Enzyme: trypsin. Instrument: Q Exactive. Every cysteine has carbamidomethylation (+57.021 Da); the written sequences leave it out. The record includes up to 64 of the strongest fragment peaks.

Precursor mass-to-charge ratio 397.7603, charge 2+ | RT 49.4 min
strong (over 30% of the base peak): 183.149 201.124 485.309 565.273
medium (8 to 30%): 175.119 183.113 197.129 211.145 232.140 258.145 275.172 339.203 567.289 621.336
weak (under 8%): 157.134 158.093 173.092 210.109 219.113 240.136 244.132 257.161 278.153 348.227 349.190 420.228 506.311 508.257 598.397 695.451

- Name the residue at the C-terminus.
  K = lysine.

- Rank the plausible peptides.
  VPIPLQK
P(correct): 0.95

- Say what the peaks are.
  485.309 y4; 339.203 int. PLQ; 275.172 y2; 258.145 y2-NH3; 197.129 b2; 695.451 y6; 348.227 y6²⁺; 598.397 y5; 257.161 y2-H2O